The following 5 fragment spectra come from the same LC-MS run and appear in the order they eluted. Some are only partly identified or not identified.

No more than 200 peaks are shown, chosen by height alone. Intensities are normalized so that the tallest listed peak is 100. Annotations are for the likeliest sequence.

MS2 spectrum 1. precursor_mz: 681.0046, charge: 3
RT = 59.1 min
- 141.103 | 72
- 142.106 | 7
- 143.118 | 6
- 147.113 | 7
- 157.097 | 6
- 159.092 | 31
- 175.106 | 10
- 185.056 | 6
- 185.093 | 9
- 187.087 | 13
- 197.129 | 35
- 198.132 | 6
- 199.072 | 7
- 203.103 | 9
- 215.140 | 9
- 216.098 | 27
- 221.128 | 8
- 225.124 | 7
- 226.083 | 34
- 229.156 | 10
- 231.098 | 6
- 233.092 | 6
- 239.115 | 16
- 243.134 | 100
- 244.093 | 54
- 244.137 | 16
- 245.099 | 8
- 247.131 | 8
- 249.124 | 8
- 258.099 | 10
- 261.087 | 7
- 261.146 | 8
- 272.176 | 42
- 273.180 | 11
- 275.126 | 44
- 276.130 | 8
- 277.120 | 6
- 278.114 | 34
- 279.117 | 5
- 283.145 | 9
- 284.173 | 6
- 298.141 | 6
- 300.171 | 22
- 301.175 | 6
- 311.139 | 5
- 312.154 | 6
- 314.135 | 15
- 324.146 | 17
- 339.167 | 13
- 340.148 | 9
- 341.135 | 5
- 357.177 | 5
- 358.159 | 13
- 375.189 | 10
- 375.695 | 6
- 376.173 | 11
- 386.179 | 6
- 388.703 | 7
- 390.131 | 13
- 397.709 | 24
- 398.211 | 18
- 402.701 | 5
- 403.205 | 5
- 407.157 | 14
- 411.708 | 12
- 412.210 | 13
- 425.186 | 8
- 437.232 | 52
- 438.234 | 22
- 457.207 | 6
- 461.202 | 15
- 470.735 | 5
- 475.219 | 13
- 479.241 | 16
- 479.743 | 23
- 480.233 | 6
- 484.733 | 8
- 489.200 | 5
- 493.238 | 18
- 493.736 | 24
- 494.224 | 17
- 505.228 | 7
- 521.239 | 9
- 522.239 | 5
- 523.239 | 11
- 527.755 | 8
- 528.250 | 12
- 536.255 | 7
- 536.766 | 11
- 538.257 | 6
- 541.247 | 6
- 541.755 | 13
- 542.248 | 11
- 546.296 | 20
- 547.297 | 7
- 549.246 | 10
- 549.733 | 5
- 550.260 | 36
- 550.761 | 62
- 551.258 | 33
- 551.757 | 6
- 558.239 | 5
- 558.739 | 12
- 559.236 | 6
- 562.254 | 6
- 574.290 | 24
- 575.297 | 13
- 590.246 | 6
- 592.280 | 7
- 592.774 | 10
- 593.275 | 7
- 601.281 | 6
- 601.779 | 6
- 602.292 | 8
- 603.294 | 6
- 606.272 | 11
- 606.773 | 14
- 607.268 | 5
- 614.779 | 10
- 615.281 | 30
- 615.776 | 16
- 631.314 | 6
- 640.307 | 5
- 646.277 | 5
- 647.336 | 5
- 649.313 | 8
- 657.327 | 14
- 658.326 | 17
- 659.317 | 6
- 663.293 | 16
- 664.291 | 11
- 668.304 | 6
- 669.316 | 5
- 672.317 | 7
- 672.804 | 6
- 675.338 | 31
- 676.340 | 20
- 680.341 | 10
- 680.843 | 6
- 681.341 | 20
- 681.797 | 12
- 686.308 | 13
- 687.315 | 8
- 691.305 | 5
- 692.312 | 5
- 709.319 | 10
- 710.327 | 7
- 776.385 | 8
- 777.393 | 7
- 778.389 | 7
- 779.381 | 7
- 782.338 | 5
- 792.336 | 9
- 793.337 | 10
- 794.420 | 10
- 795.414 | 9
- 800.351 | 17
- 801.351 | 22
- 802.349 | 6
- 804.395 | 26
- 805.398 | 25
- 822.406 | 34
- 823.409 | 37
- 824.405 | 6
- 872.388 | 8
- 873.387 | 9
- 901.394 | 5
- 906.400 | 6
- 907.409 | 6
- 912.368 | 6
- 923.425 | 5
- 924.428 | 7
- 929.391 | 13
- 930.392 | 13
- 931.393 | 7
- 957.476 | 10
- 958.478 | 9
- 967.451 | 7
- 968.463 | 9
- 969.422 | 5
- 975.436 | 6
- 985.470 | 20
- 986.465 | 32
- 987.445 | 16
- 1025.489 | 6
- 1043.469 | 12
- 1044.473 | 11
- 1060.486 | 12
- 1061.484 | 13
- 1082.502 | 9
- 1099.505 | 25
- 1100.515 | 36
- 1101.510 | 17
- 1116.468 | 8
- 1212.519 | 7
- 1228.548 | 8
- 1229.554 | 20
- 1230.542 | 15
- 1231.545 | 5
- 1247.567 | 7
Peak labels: [(159.092, "imm W"), (272.176, "a2"), (273.180, "a2 isotope"), (298.141, "int. APE"), (300.171, "b2"), (301.175, "b2 isotope"), (339.167, "int. NEL-H2O"), (357.177, "int. NEL"), (376.173, "int. HHT"), (402.701, "b6-H2O²⁺"), (403.205, "b6-H2O²⁺ isotope"), (407.157, "int. YNE"), (411.708, "b6²⁺"), (437.232, "b3"), (438.234, "b3 isotope"), (461.202, "int. WHH"), (493.238, "b7²⁺"), (523.239, "int. HHTF"), (546.296, "a4"), (547.297, "a4 isotope"), (549.246, "int. HTFY"), (550.260, "b8²⁺"), (562.254, "int. WHHT"), (574.290, "b4"), (575.297, "b4 isotope"), (606.272, "b9-NH3²⁺"), (606.773, "b9-NH3²⁺ isotope"), (614.779, "b9²⁺"), (657.327, "b5-H2O"), (675.338, "b5"), (676.340, "b5 isotope"), (804.395, "b6-H2O"), (805.398, "b6-H2O isotope"), (822.406, "b6"), (957.476, "a7"), (958.478, "a7 isotope"), (967.451, "b7-H2O"), (985.470, "b7"), (1099.505, "b8"), (1228.548, "b9")]
Peptide call: IWHHTFYNELRVAPEE
Estimated probability: 95%
Formula: C95H133N25O26
Termini: one end was not made by the enzyme

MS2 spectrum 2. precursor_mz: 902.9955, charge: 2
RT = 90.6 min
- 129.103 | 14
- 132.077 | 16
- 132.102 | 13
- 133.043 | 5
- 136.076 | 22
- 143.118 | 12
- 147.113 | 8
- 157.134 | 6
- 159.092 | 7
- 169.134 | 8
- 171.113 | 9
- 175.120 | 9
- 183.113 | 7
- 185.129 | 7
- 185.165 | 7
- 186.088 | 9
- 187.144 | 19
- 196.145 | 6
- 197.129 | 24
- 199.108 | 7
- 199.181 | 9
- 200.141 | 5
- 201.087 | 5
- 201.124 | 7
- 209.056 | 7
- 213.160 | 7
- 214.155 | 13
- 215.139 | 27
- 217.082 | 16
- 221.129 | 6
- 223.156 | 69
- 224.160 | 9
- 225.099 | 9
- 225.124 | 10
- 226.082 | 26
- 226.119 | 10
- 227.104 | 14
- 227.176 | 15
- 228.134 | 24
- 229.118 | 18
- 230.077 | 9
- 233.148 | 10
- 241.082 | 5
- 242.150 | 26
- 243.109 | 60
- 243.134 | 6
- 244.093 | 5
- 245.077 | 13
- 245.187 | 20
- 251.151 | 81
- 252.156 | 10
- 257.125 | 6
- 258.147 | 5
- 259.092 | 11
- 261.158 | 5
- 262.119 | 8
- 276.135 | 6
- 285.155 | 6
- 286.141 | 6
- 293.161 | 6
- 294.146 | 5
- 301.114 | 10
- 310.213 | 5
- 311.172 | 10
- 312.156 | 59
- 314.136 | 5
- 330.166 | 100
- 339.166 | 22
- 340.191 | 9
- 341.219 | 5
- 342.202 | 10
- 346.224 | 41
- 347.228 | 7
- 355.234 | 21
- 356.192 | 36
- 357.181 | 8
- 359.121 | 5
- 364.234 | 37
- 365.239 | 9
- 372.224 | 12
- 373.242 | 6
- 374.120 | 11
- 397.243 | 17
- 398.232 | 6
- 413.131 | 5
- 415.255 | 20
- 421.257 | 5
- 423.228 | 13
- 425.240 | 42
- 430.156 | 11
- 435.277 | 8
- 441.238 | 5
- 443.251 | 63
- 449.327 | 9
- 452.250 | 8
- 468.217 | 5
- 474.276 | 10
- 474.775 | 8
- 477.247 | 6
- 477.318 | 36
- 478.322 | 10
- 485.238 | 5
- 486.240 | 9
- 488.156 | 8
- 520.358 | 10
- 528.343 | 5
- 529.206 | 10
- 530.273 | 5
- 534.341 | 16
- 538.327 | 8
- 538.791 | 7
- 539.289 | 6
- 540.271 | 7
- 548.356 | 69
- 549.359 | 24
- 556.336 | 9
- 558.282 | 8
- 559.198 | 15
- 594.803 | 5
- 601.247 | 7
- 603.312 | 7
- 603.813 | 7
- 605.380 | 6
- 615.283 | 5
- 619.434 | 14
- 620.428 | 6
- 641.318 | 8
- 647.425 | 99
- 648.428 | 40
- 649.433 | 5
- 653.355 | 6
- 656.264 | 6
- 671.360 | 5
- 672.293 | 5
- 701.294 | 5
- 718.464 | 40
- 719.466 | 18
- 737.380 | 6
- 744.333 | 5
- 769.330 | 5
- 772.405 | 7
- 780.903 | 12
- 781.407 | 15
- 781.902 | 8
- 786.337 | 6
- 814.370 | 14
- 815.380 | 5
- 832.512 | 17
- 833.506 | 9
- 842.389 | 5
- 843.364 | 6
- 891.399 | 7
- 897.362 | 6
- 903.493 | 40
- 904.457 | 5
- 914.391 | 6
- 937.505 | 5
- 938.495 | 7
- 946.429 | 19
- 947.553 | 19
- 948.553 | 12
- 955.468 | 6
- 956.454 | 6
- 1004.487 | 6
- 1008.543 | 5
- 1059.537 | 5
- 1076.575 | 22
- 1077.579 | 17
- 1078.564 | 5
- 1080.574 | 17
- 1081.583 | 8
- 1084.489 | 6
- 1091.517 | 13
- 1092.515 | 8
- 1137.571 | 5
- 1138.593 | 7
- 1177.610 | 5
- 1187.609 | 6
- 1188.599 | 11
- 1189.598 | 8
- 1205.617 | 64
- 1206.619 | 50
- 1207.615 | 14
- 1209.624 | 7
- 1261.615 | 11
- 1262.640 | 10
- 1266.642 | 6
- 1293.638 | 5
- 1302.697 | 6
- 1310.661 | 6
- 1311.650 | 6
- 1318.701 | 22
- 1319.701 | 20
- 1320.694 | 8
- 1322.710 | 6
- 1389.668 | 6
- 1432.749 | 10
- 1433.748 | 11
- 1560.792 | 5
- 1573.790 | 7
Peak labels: [(132.102, "y1"), (223.156, "a2"), (224.160, "a2 isotope"), (227.176, "y2-H2O"), (242.150, "int. AVA"), (245.187, "y2"), (251.151, "b2"), (252.156, "b2 isotope"), (285.155, "int. VAN"), (301.114, "int. AND"), (346.224, "b3-H2O"), (347.228, "b3-H2O isotope"), (355.234, "y3-H2O"), (356.192, "int. LNQ"), (359.121, "int. NDE"), (364.234, "b3"), (365.239, "b3 isotope"), (373.242, "y3"), (374.120, "int. DEE"), (430.156, "int. ANDE"), (449.327, "a4"), (477.318, "b4"), (478.322, "b4 isotope"), (485.238, "int. ELNQ"), (520.358, "a5"), (530.273, "b10-NH3²⁺"), (538.791, "b10²⁺"), (539.289, "b10²⁺ isotope"), (548.356, "b5"), (549.359, "b5 isotope"), (594.803, "b11-NH3²⁺"), (603.312, "b11²⁺"), (603.813, "b11²⁺ isotope"), (619.434, "a6"), (647.425, "b6"), (648.428, "b6 isotope"), (649.433, "b6 2nd isotope"), (718.464, "b7"), (719.466, "b7 isotope"), (780.903, "b14²⁺"), (781.407, "b14²⁺ isotope"), (781.902, "b14²⁺ 2nd isotope"), (832.512, "b8"), (955.468, "y8-H2O"), (956.454, "y8-NH3"), (1076.575, "b10"), (1077.579, "b10 isotope"), (1187.609, "b11-H2O"), (1188.599, "b11-NH3"), (1189.598, "b11-NH3 isotope"), (1205.617, "b11"), (1206.619, "b11 isotope"), (1207.615, "b11 2nd isotope"), (1310.661, "y12-H2O"), (1311.650, "y12-NH3"), (1318.701, "b12"), (1319.701, "b12 isotope"), (1320.694, "b12 2nd isotope"), (1432.749, "b13"), (1433.748, "b13 isotope"), (1560.792, "b14")]
Peptide call: HILLAVANDEELNQLL
Estimated probability: 99%
Formula: C80H133N21O26
Termini: one end was not made by the enzyme

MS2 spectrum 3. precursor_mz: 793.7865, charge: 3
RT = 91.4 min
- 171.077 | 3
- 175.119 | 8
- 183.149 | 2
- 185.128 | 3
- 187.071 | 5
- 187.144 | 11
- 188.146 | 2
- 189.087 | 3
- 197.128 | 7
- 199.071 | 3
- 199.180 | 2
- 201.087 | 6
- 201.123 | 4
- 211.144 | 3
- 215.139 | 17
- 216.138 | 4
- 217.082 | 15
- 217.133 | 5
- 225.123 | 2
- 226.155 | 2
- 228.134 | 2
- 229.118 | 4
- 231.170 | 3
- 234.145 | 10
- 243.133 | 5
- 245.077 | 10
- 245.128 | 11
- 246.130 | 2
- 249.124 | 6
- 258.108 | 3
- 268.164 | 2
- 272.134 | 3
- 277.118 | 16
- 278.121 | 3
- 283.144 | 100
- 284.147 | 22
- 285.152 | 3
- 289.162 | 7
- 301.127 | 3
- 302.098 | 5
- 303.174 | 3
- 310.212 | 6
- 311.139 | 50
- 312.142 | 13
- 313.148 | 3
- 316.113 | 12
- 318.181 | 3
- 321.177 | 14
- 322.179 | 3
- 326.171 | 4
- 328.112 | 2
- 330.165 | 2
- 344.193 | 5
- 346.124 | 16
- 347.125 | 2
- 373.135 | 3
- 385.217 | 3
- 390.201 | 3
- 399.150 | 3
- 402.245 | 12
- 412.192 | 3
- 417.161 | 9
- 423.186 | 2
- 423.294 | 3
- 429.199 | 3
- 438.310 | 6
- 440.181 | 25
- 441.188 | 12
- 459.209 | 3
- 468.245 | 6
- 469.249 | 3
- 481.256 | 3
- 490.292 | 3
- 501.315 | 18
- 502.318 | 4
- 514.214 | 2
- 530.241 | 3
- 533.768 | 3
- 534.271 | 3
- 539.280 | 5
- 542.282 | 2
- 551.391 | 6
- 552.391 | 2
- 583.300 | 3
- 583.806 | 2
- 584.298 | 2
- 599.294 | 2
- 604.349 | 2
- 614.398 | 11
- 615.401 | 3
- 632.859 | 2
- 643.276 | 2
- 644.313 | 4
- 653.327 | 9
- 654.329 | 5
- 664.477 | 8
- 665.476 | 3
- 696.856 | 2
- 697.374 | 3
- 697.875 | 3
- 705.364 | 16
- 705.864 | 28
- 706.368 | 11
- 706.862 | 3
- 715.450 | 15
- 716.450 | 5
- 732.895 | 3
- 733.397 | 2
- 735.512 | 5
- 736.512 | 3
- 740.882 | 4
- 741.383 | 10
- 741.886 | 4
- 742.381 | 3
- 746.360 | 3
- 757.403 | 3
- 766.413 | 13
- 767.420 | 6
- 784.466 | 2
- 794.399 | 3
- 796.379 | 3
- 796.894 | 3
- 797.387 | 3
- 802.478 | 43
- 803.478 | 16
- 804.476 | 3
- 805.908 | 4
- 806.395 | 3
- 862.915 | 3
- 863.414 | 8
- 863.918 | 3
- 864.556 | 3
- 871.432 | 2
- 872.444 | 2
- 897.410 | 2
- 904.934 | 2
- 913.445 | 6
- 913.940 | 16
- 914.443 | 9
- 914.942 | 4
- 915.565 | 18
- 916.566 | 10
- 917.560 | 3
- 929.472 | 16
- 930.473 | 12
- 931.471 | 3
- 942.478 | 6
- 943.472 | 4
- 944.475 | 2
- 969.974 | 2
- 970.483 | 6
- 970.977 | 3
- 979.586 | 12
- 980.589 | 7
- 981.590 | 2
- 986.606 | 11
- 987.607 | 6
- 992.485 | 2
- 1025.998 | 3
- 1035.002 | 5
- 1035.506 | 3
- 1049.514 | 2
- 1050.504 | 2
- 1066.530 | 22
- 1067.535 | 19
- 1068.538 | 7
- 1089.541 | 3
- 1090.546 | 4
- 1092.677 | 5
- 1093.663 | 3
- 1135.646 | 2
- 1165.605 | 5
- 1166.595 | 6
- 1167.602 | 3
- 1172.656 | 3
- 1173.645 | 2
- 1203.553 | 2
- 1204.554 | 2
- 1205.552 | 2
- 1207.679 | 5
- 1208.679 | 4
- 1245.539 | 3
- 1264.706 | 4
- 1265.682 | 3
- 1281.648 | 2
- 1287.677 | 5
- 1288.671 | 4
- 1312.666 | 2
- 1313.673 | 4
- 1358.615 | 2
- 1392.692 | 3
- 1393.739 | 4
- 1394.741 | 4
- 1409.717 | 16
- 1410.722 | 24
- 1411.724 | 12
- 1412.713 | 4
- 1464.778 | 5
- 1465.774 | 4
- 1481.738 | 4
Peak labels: -
Peptide call: no confident match

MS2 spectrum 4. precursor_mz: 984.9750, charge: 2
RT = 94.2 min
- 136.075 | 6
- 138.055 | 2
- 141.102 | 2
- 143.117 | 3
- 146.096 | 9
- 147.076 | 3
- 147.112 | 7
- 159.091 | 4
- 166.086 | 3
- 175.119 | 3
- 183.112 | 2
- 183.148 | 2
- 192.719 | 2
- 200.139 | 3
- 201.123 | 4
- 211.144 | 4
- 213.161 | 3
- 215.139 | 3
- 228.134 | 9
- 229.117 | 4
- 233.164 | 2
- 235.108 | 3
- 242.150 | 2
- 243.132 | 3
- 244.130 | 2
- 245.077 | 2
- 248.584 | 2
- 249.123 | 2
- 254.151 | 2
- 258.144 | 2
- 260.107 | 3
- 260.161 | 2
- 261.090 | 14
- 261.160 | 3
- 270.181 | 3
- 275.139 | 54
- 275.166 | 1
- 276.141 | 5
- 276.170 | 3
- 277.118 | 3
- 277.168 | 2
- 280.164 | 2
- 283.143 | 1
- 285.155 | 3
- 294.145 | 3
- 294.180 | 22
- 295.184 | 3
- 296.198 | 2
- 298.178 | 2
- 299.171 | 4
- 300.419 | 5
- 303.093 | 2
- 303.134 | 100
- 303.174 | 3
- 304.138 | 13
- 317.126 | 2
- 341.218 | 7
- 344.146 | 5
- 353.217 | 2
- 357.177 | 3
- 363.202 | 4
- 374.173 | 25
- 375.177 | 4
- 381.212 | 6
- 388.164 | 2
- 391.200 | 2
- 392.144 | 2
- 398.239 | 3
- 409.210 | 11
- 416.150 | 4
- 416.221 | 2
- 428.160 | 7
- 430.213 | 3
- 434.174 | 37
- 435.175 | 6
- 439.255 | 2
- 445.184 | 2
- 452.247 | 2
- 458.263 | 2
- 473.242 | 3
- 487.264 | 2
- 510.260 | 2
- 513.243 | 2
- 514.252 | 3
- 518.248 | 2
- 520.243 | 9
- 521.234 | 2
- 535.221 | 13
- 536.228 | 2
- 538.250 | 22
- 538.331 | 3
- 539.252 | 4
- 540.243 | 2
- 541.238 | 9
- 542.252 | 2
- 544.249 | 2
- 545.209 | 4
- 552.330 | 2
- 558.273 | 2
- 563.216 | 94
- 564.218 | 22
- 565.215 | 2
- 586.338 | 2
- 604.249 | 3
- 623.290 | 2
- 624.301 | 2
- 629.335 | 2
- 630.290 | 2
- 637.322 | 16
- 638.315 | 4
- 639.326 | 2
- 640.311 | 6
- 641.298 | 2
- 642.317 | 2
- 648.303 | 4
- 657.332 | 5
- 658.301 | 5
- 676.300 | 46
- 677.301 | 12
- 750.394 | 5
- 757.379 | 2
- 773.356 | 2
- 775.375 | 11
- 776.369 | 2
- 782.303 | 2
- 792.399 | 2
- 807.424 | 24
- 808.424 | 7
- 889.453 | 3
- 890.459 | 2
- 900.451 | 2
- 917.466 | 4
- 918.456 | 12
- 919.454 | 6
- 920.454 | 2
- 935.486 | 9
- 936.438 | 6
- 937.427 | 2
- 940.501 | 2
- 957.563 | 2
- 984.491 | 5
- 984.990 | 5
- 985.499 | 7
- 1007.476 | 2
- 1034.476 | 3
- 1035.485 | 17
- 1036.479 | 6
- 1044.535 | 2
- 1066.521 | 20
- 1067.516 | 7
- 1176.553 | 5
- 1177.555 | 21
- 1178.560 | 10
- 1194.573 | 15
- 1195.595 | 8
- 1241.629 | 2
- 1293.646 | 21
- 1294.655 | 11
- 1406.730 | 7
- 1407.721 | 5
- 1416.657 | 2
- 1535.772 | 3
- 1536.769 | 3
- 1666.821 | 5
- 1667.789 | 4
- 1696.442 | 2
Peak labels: [(147.112, "y1"), (201.123, "a2"), (229.117, "b2"), (276.170, "y2-H2O"), (294.180, "y2"), (295.184, "y2 isotope"), (391.200, "y3-H2O"), (409.210, "y3"), (445.184, "b4"), (520.243, "y4-H2O"), (538.250, "y4"), (539.252, "y4 isotope"), (558.273, "b5"), (637.322, "y5"), (750.394, "y6")]
Peptide call: LDSELRNM[+15.9949]QDLVEDFK isolated at M+1
Estimated probability: 70%

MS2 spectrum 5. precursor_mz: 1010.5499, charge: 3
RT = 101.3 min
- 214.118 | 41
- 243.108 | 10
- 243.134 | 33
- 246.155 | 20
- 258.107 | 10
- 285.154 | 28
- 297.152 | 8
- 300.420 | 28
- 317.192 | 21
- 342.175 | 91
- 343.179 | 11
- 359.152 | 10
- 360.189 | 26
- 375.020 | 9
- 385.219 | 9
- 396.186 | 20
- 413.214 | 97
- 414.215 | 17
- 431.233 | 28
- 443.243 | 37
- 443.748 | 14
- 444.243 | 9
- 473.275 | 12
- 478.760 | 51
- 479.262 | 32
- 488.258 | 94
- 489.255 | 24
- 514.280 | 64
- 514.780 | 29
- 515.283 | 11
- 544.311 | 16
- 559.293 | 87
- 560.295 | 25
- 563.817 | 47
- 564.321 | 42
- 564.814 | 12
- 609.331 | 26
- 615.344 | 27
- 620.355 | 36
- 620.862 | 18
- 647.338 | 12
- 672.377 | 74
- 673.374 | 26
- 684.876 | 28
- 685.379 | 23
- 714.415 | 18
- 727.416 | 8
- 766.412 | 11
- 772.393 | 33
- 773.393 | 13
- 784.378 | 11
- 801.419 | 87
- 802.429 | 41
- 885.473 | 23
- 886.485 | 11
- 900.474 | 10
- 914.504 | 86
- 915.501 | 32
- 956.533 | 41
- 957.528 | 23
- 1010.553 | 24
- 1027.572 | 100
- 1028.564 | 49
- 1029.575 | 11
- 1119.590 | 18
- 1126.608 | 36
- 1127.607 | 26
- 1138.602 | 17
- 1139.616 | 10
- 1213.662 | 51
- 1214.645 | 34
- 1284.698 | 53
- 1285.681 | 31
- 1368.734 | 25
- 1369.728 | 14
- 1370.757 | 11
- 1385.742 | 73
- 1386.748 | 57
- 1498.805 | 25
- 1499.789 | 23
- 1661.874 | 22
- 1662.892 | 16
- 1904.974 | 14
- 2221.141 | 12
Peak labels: [(214.118, "b2"), (243.108, "int. AGN"), (243.134, "int. EI"), (246.155, "y2"), (285.154, "b3"), (317.192, "y3"), (342.175, "b4"), (343.179, "b4 isotope"), (360.189, "int. PVY"), (385.219, "a5"), (413.214, "b5"), (414.215, "b5 isotope"), (431.233, "y4"), (473.275, "int. PVYL"), (488.258, "y5"), (544.311, "int. PVYLA"), (559.293, "y6"), (560.295, "y6 isotope"), (609.331, "b7"), (615.344, "int. PVYLAA"), (672.377, "y7"), (673.374, "y7 isotope"), (772.393, "b8"), (773.393, "b8 isotope"), (784.378, "y8-NH3"), (801.419, "y8"), (802.429, "y8 isotope"), (885.473, "b9"), (914.504, "y9"), (915.501, "y9 isotope"), (956.533, "b10"), (957.528, "b10 isotope"), (1010.553, "parent³⁺"), (1027.572, "b11"), (1126.608, "b12"), (1127.607, "b12 isotope"), (1138.602, "y11-H2O")]
Peptide call: [+57.0215]-VGAGAPVYLAAVLWYLTAEILELAGNAAR
Estimated probability: 75%

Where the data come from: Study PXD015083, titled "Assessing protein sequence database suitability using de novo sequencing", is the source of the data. The study evaluates automated de novo peptide sequencing as a way to judge whether tandem mass spectra contain peptide spectra and whether a protein sequence database suits a sample from unsequenced species or mixed communities. Various samples were analysed, including human cells, nematodes, insects, cave bear bone, fish hydrogel and glacial silt; this run is the ampullae of Lorenzini hydrogel from a little skate. Experimental condition: organism: Leucoraja erinacea (little skate); material: ampullae of Lorenzini hydrogel; extract: tryptic digest, MCX solid phase extraction. Proteolysis was carried out with trypsin. Acquired with HCD fragmentation.